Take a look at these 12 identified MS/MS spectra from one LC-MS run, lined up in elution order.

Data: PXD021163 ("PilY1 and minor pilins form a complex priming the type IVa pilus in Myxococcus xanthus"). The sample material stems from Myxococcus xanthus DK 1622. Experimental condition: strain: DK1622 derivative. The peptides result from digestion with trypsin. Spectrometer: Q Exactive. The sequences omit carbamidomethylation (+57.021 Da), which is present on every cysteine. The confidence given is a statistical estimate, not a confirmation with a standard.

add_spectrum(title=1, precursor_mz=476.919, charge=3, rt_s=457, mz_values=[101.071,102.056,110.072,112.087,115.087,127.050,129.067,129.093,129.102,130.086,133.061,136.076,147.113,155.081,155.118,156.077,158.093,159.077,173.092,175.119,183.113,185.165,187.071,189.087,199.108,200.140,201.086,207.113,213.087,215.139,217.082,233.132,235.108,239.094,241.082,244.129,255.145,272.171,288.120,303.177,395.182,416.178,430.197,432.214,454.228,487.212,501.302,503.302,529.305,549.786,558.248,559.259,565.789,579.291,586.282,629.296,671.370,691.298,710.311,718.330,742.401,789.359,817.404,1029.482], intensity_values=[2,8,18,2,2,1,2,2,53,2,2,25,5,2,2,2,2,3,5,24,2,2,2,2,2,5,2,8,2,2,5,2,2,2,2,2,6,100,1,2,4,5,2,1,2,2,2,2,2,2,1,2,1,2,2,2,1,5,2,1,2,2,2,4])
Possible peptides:
1) KASEIAAAKDGDPR | probable, 90%
Mods: none | Explained intensity: 45% | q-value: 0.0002 | Measured neutral mass: 1427.735 Da
Marked peaks:
102.056,imm(E)
112.087,imm(R-17)
158.093,y1-17
175.119,y1
183.113,b2-17
200.140,b2
255.145,y2-17
272.171,y2
288.120,internal-ASE
416.178,internal-KDGD
501.302,a5
529.305,b5
579.291,b12(2+)
671.370,b7
742.401,b8

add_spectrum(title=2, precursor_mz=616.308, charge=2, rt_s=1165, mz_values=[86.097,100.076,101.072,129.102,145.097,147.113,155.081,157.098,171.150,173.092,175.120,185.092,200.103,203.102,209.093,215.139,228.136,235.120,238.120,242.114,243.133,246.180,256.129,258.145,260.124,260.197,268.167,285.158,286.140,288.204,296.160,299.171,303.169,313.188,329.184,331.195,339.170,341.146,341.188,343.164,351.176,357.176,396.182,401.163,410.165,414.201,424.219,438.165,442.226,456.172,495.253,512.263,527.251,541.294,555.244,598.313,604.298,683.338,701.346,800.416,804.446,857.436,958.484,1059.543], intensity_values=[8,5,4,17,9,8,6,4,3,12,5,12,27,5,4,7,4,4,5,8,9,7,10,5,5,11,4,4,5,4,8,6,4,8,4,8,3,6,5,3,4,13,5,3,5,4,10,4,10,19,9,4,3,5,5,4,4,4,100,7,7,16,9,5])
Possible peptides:
1) ATTTGVPGGEDVK | probable, 90%
Mods: none | Explained intensity: 55% | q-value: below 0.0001 | Measured neutral mass: 1230.601 Da
Marked peaks:
129.102,y1-18
145.097,a2
147.113,y1
155.081,b2-18
157.098,internal-GV
173.092,b2
185.092,internal-TT-18
203.102,internal-TT
242.114,internal-TTG-18
246.180,y2
256.129,b3-18
258.145,internal-TGV
260.124,internal-TTG
341.146,internal-PGGE
351.176,y7(2+)
357.176,b4-18
414.201,b5-18
456.172,internal-PGGED
555.244,internal-PGGEDV
604.298,y6
683.338,y7-18
701.346,y7
800.416,y8
857.436,y9
958.484,y10

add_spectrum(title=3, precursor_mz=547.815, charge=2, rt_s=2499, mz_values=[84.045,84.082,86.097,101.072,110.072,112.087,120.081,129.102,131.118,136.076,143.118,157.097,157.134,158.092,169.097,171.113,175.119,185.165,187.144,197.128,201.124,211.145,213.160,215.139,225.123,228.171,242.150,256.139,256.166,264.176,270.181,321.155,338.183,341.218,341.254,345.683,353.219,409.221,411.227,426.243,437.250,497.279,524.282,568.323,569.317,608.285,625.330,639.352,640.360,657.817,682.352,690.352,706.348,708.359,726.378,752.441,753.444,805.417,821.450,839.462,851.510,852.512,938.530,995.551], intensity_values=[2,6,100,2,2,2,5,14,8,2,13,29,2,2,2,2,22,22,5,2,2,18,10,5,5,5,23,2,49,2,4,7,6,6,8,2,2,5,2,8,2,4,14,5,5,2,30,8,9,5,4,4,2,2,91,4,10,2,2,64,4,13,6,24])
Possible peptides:
1) VGVITTSVYR | confident, 99%
Mods: none | Explained intensity: 73% | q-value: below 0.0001 | Measured neutral mass: 1093.615 Da
Marked peaks:
86.097,imm(L/I)
112.087,imm(R-17)
129.102,a2
136.076,imm(Y)
157.097,b2
158.092,y1-17
175.119,y1
185.165,internal-VI-28
187.144,internal-IT-28
197.128,internal-IT-18
213.160,internal-VI
215.139,internal-IT
228.171,a3
256.166,b3
270.181,internal-GVI
321.155,y2-17
338.183,y2
411.227,y7-18(2+)
437.250,y3
524.282,y4
625.330,y5
640.360,b7-18
726.378,y6
821.450,y7-18
839.462,y7
938.530,y8
995.551,y9
Probably co-isolated: IQVLAAAPPGR/2 at m/z 546.83, with b2 242.150, b3 341.218, y4 426.243, y6 568.323, y8 752.441, y9 851.510

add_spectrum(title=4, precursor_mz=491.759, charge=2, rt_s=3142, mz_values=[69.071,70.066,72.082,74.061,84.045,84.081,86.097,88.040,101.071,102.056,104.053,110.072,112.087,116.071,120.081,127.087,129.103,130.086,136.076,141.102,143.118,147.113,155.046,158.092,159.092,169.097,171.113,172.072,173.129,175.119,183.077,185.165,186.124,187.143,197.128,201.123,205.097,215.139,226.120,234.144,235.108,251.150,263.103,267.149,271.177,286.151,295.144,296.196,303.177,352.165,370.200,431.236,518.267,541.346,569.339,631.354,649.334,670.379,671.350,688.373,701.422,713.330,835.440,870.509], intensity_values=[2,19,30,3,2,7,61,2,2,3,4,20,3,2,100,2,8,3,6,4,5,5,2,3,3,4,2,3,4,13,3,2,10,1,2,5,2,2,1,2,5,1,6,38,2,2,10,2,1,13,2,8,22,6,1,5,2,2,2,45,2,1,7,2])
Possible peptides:
1) FFGLSGAGAR | confident, 99%
Mods: none | Explained intensity: 65% | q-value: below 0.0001 | Measured neutral mass: 981.503 Da
Marked peaks:
86.097,imm(L/I)
112.087,imm(R-17)
120.081,imm(F)
143.118,internal-GL-28
158.092,y1-17
171.113,internal-GL
173.129,internal-LS-28
175.119,y1
201.123,internal-LS
205.097,internal-FG
267.149,a2
286.151,y3-17
295.144,b2
303.177,y3
352.165,b3
431.236,y5
518.267,y6
631.354,y7
671.350,y8-17
688.373,y8
835.440,y9

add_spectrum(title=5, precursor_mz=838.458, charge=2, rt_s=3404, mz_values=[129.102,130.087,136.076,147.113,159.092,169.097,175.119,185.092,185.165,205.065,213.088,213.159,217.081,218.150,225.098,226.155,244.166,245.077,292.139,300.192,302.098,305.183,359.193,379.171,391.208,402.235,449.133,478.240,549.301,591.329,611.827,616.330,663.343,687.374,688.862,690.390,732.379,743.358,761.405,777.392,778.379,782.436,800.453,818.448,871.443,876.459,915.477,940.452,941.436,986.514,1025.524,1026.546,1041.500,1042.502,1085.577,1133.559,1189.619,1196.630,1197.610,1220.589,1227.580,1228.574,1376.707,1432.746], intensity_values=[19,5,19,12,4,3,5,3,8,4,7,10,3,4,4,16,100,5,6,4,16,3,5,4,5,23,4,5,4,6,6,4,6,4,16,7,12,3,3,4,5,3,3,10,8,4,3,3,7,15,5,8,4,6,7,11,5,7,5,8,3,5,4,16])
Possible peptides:
1) LVSPGHVADLAGSIDPK | confident, 99%
Mods: none | Explained intensity: 58% | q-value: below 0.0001 | Measured neutral mass: 1674.901 Da
Marked peaks:
129.102,y1-18
130.087,y1-17
147.113,y1
185.092,internal-SP
185.165,a2
213.088,internal-DP
213.159,b2
226.155,y2-18
244.166,y2
292.139,internal-PGH
300.192,b3
359.193,y3
379.171,internal-SPGH
391.208,internal-PGHV
591.329,b6
611.827,y12(2+)
616.330,y6
687.374,y7
688.862,y14(2+)
690.390,b7
732.379,y15(2+)
782.436,y8-18
800.453,y8
876.459,b9
915.477,y9
986.514,y10
1085.577,y11
1376.707,y14
1432.746,b15

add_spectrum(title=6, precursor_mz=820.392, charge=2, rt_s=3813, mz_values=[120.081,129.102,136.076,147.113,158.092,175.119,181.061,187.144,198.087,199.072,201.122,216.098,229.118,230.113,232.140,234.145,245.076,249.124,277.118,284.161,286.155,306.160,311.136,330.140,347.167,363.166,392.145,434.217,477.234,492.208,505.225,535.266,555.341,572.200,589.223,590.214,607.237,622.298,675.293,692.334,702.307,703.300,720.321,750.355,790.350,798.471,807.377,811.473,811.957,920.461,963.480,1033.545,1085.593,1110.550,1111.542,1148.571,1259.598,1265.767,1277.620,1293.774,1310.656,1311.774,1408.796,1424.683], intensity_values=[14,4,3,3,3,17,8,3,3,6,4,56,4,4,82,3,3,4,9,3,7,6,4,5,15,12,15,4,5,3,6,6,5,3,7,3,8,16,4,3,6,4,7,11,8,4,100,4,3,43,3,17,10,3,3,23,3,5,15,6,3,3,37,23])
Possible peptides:
1) SQFEDLIGQSTQMR | confident, 99%
Mods: none | Explained intensity: 66% | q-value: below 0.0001 | Measured neutral mass: 1638.769 Da
Marked peaks:
120.081,imm(F)
158.092,y1-17
175.119,y1
198.087,b2-18
199.072,b2-17
201.122,internal-DL-28
216.098,b2
229.118,internal-DL
230.113,internal-TQ
245.076,internal-ED
249.124,internal-FE-28
277.118,internal-FE
306.160,y2
363.166,b3
392.145,internal-FED
434.217,y3
492.208,b4
505.225,internal-FEDL
535.266,y4
589.223,b5-18
590.214,b5-17
607.237,b5
622.298,y5
702.307,b6-18
703.300,b6-17
720.321,b6
750.355,y6
790.350,y7-17
807.377,y7
920.461,y8
1033.545,y9
1148.571,y10
1259.598,y11-18
1277.620,y11
1424.683,y12

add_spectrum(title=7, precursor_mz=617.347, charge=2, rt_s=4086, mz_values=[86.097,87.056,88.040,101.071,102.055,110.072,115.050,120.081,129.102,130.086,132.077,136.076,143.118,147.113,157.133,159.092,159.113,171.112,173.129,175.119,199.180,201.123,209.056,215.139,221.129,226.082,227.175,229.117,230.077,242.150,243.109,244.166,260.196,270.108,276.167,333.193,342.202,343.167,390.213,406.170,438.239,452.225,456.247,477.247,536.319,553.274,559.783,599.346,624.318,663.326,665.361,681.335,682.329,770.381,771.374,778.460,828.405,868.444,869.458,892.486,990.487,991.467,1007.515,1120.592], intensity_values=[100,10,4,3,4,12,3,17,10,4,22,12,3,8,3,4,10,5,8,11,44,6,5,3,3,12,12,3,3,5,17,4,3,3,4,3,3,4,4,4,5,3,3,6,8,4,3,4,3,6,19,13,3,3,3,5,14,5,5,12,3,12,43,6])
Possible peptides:
1) IIDNIEFITR | confident, 99%
Mods: none | Explained intensity: 57% | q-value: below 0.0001 | Measured neutral mass: 1232.679 Da
Marked peaks:
86.097,imm(L/I)
87.056,imm(N)
88.040,imm(D)
102.055,imm(E)
120.081,imm(F)
175.119,y1
199.180,a2
201.123,internal-ID-28
215.139,internal-IT
227.175,b2
229.117,internal-ID
230.077,internal-DN
276.167,y2
342.202,b3
438.239,b4-18
456.247,b4
536.319,y4
665.361,y5
828.405,b7-17
892.486,y7
990.487,y8-17
1007.515,y8
1120.592,y9
Probably co-isolated: NQYFGFSGWK/2 at m/z 617.29, with y1 147.113, b2 243.109, y2 333.193, y3 390.213, b3 406.170, y4 477.247, y6 681.335, y8 991.467

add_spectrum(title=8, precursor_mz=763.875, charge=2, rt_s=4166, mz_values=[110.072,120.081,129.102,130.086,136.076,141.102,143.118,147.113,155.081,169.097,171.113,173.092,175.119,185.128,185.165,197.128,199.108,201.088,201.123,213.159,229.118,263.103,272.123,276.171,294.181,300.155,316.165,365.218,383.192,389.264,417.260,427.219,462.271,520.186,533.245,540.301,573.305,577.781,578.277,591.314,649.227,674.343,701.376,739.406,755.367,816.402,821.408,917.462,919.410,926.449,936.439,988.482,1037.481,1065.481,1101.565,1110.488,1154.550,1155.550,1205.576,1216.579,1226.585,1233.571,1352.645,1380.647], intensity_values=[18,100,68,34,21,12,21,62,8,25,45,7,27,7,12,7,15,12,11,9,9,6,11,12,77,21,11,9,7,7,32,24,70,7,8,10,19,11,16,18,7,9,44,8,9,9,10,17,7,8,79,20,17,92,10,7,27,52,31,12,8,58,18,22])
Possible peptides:
1) RLFPCFDEPAFK | confident, 99%
Mods: only the fixed ones | Explained intensity: 64% | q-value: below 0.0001 | Measured neutral mass: 1525.735 Da
Marked peaks:
120.081,imm(F)
129.102,y1-18
130.086,y1-17
141.102,internal-PA-28
147.113,y1
169.097,internal-PA
263.103,internal-FD
276.171,y2-18
294.181,y2
316.165,internal-PAF
365.218,y3
389.264,a3
417.260,b3
462.271,y4
520.186,internal-PCFD
533.245,b8(2+)
573.305,y5-18
591.314,y5
649.227,internal-PCFDE
674.343,b5
755.367,precursor-17(2+)
821.408,b6
919.410,b7-17
936.439,b7
1037.481,a8
1065.481,b8
1110.488,y9
1205.576,a10
1233.571,b10
1352.645,y11-18
1380.647,b11

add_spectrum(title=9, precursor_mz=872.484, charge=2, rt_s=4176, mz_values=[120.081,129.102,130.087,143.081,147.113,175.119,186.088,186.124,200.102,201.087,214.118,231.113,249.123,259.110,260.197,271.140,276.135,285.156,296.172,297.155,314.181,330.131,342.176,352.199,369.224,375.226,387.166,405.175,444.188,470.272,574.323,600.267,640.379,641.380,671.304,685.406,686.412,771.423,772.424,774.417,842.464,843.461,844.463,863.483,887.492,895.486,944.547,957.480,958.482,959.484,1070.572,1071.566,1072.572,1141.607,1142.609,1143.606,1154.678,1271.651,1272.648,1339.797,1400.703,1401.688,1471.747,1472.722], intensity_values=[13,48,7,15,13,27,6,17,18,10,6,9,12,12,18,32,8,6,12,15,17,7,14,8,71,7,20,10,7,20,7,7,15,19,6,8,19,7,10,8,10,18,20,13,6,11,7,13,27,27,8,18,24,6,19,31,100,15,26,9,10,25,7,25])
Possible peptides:
1) EFQGKPLVSALQADLK | probable, 90%
Mods: none | Explained intensity: 30% | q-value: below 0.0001 | Measured neutral mass: 1742.953 Da
Marked peaks:
120.081,imm(F)
129.102,y1-18
130.087,y1-17
147.113,y1
249.123,a2
259.110,b2-18
260.197,y2
314.181,internal-QGK
375.226,y3
387.166,b3-18
405.175,b3
444.188,b4-18
574.323,y5
863.483,precursor-18(2+)
944.547,y9
1154.678,y11
1339.797,y13

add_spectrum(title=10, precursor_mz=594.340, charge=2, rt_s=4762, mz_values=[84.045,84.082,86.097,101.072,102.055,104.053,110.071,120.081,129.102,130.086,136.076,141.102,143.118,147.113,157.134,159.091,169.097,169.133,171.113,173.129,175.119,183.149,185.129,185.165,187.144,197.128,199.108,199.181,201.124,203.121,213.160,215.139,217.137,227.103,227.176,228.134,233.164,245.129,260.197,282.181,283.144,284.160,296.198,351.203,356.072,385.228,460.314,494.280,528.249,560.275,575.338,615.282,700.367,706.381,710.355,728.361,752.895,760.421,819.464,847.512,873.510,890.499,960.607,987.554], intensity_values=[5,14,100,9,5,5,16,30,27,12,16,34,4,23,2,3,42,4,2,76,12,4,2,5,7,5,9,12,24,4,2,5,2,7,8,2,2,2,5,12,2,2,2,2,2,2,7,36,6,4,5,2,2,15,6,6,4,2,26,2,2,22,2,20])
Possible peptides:
1) TVPALMDSLIK | confident, 99%
Mods: none | Explained intensity: 76% | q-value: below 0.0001 | Measured neutral mass: 1186.665 Da
Marked peaks:
84.082,imm(K-17)
86.097,imm(L/I)
104.053,imm(M)
129.102,y1-18
130.086,y1-17
141.102,internal-PA-28
147.113,y1
157.134,internal-AL-28
169.097,internal-PA
169.133,internal-VP-28
173.129,a2
185.129,internal-AL
197.128,internal-VP
199.181,internal-LI-28
201.124,b2
227.176,internal-LI
260.197,y2
282.181,internal-PAL
351.203,b4-18
460.314,y4
494.280,y9(2+)
528.249,internal-PALMD
575.338,y5
615.282,internal-PALMDS
700.367,a7
706.381,y6
710.355,b7-18
728.361,b7
819.464,y7
890.499,y8
987.554,y9

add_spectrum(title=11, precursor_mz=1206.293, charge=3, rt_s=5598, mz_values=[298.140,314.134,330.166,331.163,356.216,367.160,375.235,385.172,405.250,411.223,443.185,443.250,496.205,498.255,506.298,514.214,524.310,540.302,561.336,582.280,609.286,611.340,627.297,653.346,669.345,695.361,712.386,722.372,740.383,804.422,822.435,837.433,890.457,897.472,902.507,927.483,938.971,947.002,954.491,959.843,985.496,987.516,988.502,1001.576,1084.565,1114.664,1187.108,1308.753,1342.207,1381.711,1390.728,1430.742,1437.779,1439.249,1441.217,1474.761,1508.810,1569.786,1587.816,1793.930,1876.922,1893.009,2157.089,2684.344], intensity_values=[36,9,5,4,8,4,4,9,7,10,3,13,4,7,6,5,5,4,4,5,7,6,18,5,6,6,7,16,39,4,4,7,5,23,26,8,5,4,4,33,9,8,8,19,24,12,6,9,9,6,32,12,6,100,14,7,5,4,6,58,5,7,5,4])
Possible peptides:
1) LLESPEAPPPLTGSATYVPGMAEGHLVGGNLSVLSR | confident, 99%
Mods: none | Explained intensity: 69% | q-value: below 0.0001 | Measured neutral mass: 3615.857 Da
Marked peaks:
298.140,internal-PEA
314.134,internal-ESP
330.166,internal-LES
356.216,b3
375.235,y3
385.172,internal-SPEA
405.250,internal-PPPL
443.250,b4
506.298,internal-PPPLT
540.302,b5
561.336,y5
669.345,b6
712.386,a7
722.372,b7-18
740.383,b7
837.433,b8
897.472,y18(2+)
902.507,y9
947.002,y19(2+)
1001.576,y10
1114.664,y11
1308.753,y13
1342.207,y27(2+)
1381.711,y28-18(2+)
1390.728,y28(2+)
1430.742,y29-17(2+)
1437.779,y14
1439.249,y29(2+)
1474.761,y30(2+)
1508.810,y15
1587.816,y32(2+)
1793.930,y18
1893.009,y19
2157.089,y21

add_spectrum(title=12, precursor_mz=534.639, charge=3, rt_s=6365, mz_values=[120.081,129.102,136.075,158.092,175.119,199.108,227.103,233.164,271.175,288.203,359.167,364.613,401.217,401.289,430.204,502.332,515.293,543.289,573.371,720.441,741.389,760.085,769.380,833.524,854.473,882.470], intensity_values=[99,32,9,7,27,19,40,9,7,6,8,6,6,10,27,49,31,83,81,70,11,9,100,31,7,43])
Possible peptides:
1) RSDALPELFATLLR | confident, 99%
Mods: none | Explained intensity: 91% | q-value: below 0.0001 | Measured neutral mass: 1600.895 Da
Marked peaks:
120.081,imm(F)
158.092,y1-17
175.119,y1
199.108,internal-PE-28
227.103,internal-PE
271.175,y2-17
288.203,y2
359.167,b3
401.289,y3
430.204,b4
502.332,y4
515.293,a5
543.289,b5
573.371,y5
720.441,y6
741.389,a7
769.380,b7
833.524,y7
854.473,a8
882.470,b8